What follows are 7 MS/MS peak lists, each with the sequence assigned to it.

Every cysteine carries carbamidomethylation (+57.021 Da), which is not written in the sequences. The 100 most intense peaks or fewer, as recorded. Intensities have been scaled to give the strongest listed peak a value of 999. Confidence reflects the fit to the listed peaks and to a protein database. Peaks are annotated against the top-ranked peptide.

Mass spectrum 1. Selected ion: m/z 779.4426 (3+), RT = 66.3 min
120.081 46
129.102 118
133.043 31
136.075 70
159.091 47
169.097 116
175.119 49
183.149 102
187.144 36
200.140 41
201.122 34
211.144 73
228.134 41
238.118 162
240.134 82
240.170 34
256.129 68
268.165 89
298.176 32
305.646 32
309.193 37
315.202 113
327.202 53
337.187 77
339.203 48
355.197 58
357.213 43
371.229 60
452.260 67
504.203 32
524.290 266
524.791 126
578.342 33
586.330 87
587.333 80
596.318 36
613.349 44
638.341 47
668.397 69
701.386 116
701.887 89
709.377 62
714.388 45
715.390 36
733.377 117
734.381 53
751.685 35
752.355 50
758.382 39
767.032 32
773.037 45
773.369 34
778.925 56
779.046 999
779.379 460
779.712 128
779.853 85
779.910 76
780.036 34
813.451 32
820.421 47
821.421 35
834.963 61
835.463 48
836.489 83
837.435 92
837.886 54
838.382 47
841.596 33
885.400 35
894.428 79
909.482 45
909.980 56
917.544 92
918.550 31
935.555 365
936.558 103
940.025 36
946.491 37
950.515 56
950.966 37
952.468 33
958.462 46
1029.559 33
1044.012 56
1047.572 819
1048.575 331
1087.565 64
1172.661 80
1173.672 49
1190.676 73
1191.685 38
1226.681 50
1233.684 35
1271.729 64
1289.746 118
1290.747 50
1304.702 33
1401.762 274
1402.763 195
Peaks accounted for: y1-H2O = 129.102, imm W = 159.091, internal PA = 169.097, internal PI-CO = 183.149, y2-H2O = 200.140, y2-NH3 = 201.122, internal PI = 211.144, internal PAS-H2O = 238.118, b2-H2O = 240.134, internal PAS = 256.129, internal PAV = 268.165, y3-NH3 = 298.176, y3 = 315.202, internal PLQ = 339.203, internal VPAS = 355.197, b3 = 371.229, y4 = 452.260, y9^2+ = 524.290, y9^2+ isotope = 524.791, internal PLQAW = 596.318, y5 = 638.341, b6 = 668.397, y13^2+ = 701.386, y13^2+ isotope = 701.887, y6 = 709.377, internal PLQAWH = 733.377, internal PLQAWH isotope = 734.381, y16^2+ = 834.963, y16^2+ isotope = 835.463, b8 = 836.489, y7 = 837.435, b9-H2O = 917.544, b9-H2O isotope = 918.550, b9 = 935.555, b9 isotope = 936.558, y18^2+ = 940.025, y8 = 950.515, y9 = 1047.572, y9 isotope = 1048.575, b12-H2O = 1172.661, b12-H2O isotope = 1173.672, b12 = 1190.676, b12 isotope = 1191.685, y11 = 1233.684, b13-H2O = 1271.729, b13 = 1289.746, b13 isotope = 1290.747, y12 = 1304.702, y13 = 1401.762, y13 isotope = 1402.763
Peptide: EKLSPIPAVPASVPLQAWHPAK, 99%
Molecular formula: C110H174N28O28
Intensity explained: 59%
Backbone bonds with an ion: 15 of 21
Protein's organism: Homo sapiens
Measured neutral mass: 2335.306 Da
Residues whose order the peaks leave open: E1-L3, P5-I6, P7-A8, P20-K22

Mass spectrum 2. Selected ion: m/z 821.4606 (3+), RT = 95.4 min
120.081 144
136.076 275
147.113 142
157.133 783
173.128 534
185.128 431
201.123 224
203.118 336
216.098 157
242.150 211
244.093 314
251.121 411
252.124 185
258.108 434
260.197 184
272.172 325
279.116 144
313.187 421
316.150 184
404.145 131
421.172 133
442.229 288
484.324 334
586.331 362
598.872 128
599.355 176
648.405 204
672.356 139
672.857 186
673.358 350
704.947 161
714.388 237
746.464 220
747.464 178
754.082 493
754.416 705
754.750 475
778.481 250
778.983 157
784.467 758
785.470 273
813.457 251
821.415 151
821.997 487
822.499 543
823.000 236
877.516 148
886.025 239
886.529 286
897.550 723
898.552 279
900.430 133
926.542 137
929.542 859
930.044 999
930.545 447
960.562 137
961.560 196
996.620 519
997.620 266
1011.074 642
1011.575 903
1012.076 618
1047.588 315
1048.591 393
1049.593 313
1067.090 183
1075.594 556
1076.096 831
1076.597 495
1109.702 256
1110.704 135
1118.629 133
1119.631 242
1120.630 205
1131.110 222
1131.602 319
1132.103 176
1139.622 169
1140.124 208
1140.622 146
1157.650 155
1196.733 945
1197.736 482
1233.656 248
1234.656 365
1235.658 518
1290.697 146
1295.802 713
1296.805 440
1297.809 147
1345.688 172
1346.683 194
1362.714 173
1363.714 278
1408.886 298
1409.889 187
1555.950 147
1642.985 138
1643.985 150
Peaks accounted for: imm F = 120.081, imm Y = 136.076, a2 = 157.133, internal SL-CO = 173.128, b2 = 185.128, internal SL = 201.123, internal SQ = 216.098, internal LQ = 242.150, internal QE = 258.108, y2 = 272.172, b3 = 313.187, internal QEY = 421.172, b4 = 442.229, y4 = 484.324, y11^2+ = 598.872, y5 = 599.355, y12^2+ = 648.405, y13^2+ = 704.947, y14^2+ = 778.481, y14^2+ isotope = 778.983, y7 = 784.467, y7 isotope = 785.470, y16-NH3^2+ = 877.516, y16^2+ = 886.025, y16^2+ isotope = 886.529, y8 = 897.550, y8 isotope = 898.552, y17^2+ = 929.542, y17^2+ isotope = 930.044, y17^2+ 2nd isotope = 930.545, y9 = 996.620, y9 isotope = 997.620, y18^2+ = 1011.074, y18^2+ isotope = 1011.575, y18^2+ 2nd isotope = 1012.076, y19-NH3^2+ = 1067.090, y19^2+ = 1075.594, y19^2+ isotope = 1076.096, y19^2+ 2nd isotope = 1076.597, y10 = 1109.702, y10 isotope = 1110.704, y20-NH3^2+ = 1131.110, y20^2+ = 1139.622, y20^2+ isotope = 1140.124, y20^2+ 2nd isotope = 1140.622, y11 = 1196.733, y11 isotope = 1197.736, y12 = 1295.802, y12 isotope = 1296.805, y12 2nd isotope = 1297.809, y13 = 1408.886, y13 isotope = 1409.889, y14 = 1555.950, y15 = 1642.985, y15 isotope = 1643.985
Peptide: ALQEYSQSFIVSLVLGKDVIPR, 99%
Molecular formula: C113H184N28O33
Intensity explained: 63%
Backbone bonds with an ion: 17 of 21
Protein's organism: Homo sapiens
Measured neutral mass: 2461.360 Da
Residues whose order the peaks leave open: A1-L2, G16-K17, V19-I20, P21-R22

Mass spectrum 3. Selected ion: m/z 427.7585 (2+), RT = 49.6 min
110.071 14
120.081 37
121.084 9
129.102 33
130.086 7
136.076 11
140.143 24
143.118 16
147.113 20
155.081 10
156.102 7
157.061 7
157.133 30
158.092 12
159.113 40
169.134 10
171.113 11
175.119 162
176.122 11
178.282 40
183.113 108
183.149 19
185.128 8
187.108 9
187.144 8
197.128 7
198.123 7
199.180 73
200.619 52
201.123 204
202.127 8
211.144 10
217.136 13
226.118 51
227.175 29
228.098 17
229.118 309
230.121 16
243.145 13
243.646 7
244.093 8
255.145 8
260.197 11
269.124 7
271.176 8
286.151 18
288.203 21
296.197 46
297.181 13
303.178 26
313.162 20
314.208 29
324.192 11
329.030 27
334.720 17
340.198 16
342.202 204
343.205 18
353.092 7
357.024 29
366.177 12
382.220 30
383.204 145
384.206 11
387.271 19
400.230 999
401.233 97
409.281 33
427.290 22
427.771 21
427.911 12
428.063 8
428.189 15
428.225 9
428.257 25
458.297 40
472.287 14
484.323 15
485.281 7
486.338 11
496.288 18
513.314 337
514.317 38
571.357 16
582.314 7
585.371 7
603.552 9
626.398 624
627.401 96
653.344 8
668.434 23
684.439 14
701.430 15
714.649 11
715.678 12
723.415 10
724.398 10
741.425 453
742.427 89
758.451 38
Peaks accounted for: y1-NH3 = 158.092, y1 = 175.119, y1 isotope = 176.122, internal LP-CO = 183.149, internal PQ-CO = 198.123, internal LL-CO = 199.180, a2 = 201.123, a2 isotope = 202.127, internal LP = 211.144, internal PQ = 226.118, internal LL = 227.175, b2 = 229.118, b2 isotope = 230.121, y2-NH3 = 286.151, y2 = 303.178, a3 = 314.208, b3-H2O = 324.192, b3 = 342.202, b3 isotope = 343.205, y3-H2O = 382.220, y3-NH3 = 383.204, y3-NH3 isotope = 384.206, y3 = 400.230, y3 isotope = 401.233, y4-NH3 = 496.288, y4 = 513.314, y4 isotope = 514.317, y5 = 626.398, y5 isotope = 627.401, y6-H2O = 723.415, y6-NH3 = 724.398, y6 = 741.425, y6 isotope = 742.427
Peptide: LDLLPQR, 99%
Molecular formula: C38H67N11O11
Intensity explained: 77%
Backbone bonds with an ion: 6 of 6
Protein's organism: Homo sapiens
Measured neutral mass: 853.502 Da
Residues whose order the peaks leave open: none

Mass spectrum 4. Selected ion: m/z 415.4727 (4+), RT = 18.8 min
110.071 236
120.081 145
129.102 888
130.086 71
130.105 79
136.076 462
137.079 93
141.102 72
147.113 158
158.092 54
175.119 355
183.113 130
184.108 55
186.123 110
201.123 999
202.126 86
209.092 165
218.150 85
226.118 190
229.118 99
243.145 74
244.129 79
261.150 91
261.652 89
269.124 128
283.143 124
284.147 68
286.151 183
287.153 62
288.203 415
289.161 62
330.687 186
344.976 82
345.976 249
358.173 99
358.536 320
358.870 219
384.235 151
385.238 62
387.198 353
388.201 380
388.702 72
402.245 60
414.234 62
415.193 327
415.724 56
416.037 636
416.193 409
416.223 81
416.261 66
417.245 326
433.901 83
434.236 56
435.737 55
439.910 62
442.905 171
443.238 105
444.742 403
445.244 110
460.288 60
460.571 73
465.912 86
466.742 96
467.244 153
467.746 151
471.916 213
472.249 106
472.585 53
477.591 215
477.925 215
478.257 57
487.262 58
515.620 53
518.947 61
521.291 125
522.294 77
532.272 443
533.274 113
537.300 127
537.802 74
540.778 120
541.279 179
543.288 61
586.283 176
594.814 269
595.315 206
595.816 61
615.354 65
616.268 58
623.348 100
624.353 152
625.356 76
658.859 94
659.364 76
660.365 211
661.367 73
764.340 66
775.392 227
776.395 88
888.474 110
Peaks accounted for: y1-NH3 = 158.092, y1 = 175.119, b2-H2O = 226.118, b2 = 244.129, b3 = 358.173, b5 = 616.268
Peptide: KDNEEVVLSENKVR, 85%
Molecular formula: C69H119N21O26
Intensity explained: 5%
Backbone bonds with an ion: 4 of 13
Protein's organism: Homo sapiens
Measured neutral mass: 1657.862 Da
Residues whose order the peaks leave open: K1-D2, V6-V13

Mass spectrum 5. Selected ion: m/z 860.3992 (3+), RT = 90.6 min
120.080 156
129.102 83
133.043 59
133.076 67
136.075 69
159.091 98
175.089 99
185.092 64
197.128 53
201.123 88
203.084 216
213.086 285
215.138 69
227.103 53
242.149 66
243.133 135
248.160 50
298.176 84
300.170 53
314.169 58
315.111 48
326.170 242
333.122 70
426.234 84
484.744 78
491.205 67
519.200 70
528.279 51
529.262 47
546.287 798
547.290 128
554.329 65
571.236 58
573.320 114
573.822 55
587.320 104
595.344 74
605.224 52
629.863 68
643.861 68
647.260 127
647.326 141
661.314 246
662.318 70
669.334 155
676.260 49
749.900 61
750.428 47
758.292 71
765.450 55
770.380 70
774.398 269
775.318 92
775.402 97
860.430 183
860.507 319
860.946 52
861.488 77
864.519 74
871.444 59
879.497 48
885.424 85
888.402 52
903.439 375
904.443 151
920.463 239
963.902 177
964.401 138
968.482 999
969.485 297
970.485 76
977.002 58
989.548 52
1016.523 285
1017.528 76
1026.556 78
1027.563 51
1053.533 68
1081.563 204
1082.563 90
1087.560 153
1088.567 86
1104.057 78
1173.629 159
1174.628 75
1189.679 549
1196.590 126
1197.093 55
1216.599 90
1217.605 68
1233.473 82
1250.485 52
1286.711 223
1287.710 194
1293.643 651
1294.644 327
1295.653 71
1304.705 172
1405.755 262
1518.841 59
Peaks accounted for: y1-H2O = 129.102, imm C(cam) = 133.043, imm W = 159.091, internal GAI = 242.149, y2 = 248.160, internal LEA = 314.169, b3-H2O = 315.111, internal LDP = 326.170, b3 = 333.122, a4 = 491.205, b4 = 519.200, y5-H2O = 528.279, y5-NH3 = 529.262, y5 = 546.287, y5 isotope = 547.290, b5 = 647.260, y6 = 661.314, y6 isotope = 662.318, b7-NH3 = 758.292, y7 = 774.398, b7 = 775.318, y7 isotope = 775.402, y8-H2O = 885.424, b8 = 888.402, y8 = 903.439, y8 isotope = 904.443, y9 = 1016.523, y9 isotope = 1017.528, y10 = 1087.560, y10 isotope = 1088.567, y11 = 1216.599, y11 isotope = 1217.605, b11-NH3 = 1233.473, b11 = 1250.485
Peptide: MSNWQGAIDSCLEALELDPSNTK, 99%
Molecular formula: C108H171N29O40S2
Intensity explained: 33%
Backbone bonds with an ion: 14 of 22
Protein's organism: Homo sapiens
Measured neutral mass: 2578.176 Da
Residues whose order the peaks leave open: M1-N3, G6-A7, D9-C11, P19-N21, T22-K23

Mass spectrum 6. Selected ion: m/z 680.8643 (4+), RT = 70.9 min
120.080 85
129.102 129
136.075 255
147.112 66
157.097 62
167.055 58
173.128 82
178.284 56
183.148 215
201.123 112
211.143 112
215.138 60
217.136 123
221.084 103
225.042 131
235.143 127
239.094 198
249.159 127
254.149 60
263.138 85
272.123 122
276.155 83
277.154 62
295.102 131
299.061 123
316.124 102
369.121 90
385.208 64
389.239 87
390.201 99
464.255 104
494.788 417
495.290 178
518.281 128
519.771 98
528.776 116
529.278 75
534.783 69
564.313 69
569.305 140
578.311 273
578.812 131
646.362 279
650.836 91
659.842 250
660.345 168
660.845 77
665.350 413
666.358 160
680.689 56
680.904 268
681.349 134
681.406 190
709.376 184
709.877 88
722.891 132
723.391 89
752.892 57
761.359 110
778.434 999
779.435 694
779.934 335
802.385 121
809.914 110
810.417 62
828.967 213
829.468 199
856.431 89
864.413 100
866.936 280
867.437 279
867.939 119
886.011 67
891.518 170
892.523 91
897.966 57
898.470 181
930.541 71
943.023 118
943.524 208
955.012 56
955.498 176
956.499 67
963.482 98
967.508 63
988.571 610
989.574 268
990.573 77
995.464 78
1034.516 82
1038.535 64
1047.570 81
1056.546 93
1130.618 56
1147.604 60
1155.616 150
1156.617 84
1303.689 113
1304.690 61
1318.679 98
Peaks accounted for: imm F = 120.080, y1-H2O = 129.102, imm Y = 136.075, y1 = 147.112, internal VT-CO = 173.128, internal PI-CO = 183.148, internal VT = 201.123, internal PI = 211.143, internal VY-CO = 235.143, a2 = 249.159, internal VY = 263.138, y2 = 276.155, b2 = 277.154, internal SGGN = 316.124, y3 = 389.239, internal LFE = 390.201, y8^2+ = 494.788, y8^2+ isotope = 495.290, y4 = 518.281, b10-H2O^2+ = 519.771, b10^2+ = 528.776, b10^2+ isotope = 529.278, b11-H2O^2+ = 569.305, b11^2+ = 578.311, b11^2+ isotope = 578.812, b12-H2O^2+ = 650.836, b12^2+ = 659.842, b12^2+ isotope = 660.345, b12^2+ 2nd isotope = 660.845, y5 = 665.350, y5 isotope = 666.358, b13^2+ = 709.376, b13^2+ isotope = 709.877, b14^2+ = 752.892, y6 = 778.434, y6 isotope = 779.435, b16^2+ = 809.914, b16^2+ isotope = 810.417, b8 = 856.431, b17^2+ = 866.936, b17^2+ isotope = 867.437, b17^2+ 2nd isotope = 867.939, y7 = 891.518, y7 isotope = 892.523, b9 = 955.498, b9 isotope = 956.499, b19-NH3^2+ = 963.482, y8 = 988.571, y8 isotope = 989.574, y8 2nd isotope = 990.573, b10-H2O = 1038.535, b10 = 1056.546, b11 = 1155.616, b11 isotope = 1156.617, y12 = 1303.689, y12 isotope = 1304.690, b12 = 1318.679
Peptide: LYAHKGDAVTVYVSGGNPILFELEK, 99%
Molecular formula: C126H194N30O37
Intensity explained: 66%
Backbone bonds with an ion: 17 of 24
Protein's organism: Homo sapiens
Measured neutral mass: 2719.428 Da
Residues whose order the peaks leave open: L1-Y2, A3-A8

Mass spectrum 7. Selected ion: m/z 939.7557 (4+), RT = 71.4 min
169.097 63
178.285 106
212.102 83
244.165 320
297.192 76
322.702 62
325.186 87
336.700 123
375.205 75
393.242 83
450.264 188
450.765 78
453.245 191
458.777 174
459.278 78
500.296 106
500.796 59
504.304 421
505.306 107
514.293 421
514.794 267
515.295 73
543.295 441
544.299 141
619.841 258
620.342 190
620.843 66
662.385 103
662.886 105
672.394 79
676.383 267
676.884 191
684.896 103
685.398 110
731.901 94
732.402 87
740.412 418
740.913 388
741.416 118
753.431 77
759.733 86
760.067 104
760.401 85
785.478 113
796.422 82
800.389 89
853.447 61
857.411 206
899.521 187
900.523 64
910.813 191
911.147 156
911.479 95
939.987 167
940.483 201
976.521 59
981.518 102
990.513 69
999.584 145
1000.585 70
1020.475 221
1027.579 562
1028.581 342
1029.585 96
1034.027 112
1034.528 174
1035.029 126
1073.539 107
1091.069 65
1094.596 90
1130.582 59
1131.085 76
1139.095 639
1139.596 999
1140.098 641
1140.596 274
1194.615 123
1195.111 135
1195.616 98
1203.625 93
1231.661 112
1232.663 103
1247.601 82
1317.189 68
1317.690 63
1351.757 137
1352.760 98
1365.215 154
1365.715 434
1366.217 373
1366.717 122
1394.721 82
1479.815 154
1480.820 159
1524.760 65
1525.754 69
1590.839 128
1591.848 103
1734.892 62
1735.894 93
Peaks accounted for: internal PA = 169.097, internal NP = 212.102, y2 = 244.165, internal NPI = 325.186, b6^2+ = 336.700, y3 = 375.205, b7^2+ = 393.242, b8^2+ = 450.264, b8^2+ isotope = 450.765, internal LNQP = 453.245, b4 = 504.304, b4 isotope = 505.306, b9^2+ = 514.293, b9^2+ isotope = 514.794, b9^2+ 2nd isotope = 515.295, y5 = 543.295, y5 isotope = 544.299, b12^2+ = 619.841, b12^2+ isotope = 620.342, b12^2+ 2nd isotope = 620.843, b6 = 672.394, b13^2+ = 676.383, b13^2+ isotope = 676.884, b14-NH3^2+ = 731.901, b14-NH3^2+ isotope = 732.402, b14^2+ = 740.412, b14^2+ isotope = 740.913, b14^2+ 2nd isotope = 741.416, y7 = 753.431, y20^3+ = 759.733, y20^3+ isotope = 760.067, y20^3+ 2nd isotope = 760.401, b7 = 785.478, b8 = 899.521, b8 isotope = 900.523, y9 = 981.518, y17^2+ = 990.513, a9 = 999.584, a9 isotope = 1000.585, b9 = 1027.579, b9 isotope = 1028.581, b9 2nd isotope = 1029.585, y18^2+ = 1034.027, y18^2+ isotope = 1034.528, y18^2+ 2nd isotope = 1035.029, y10 = 1094.596, y31^3+ = 1130.582, y20^2+ = 1139.095, y20^2+ isotope = 1139.596, y20^2+ 2nd isotope = 1140.098, y20^2+ 3rd isotope = 1140.596, y21-NH3^2+ = 1194.615, y21-NH3^2+ isotope = 1195.111, y21-NH3^2+ 2nd isotope = 1195.616, y11 = 1231.661, y11 isotope = 1232.663, b13 = 1351.757, b13 isotope = 1352.760, y25^2+ = 1365.215, y25^2+ isotope = 1365.715, y25^2+ 2nd isotope = 1366.217, y25^2+ 3rd isotope = 1366.717, y12 = 1394.721, b14 = 1479.815, b14 isotope = 1480.820, y14 = 1590.839, y14 isotope = 1591.848
Peptide: RPLHPALNQPGGLQPLSFQNPVYHLNNPIPAMPK, 99%
Molecular formula: C172H267N49O44S
Intensity explained: 79%
Backbone bonds with an ion: 20 of 33
Protein's organism: Homo sapiens
Measured neutral mass: 3754.994 Da
Residues whose order the peaks leave open: R1-L3, P5-A6, P10-G12, P15-L16, F18-N20, P21-V22, P28-I29, P30-A31, P33-K34

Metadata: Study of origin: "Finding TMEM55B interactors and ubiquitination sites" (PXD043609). Source species: Homo sapiens. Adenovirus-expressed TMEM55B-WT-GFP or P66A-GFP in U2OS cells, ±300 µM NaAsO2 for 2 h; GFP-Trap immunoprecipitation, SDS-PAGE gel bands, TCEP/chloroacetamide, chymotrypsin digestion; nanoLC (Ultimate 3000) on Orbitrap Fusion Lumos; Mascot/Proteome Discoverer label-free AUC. Experimental condition: strain: U2OS; material: cells; genotype: overexpression of TMEM55B-GFP; extract: GFP immunoprecipitation, gel bands. Instrument: Orbitrap Fusion Lumos (fragmentation by HCD).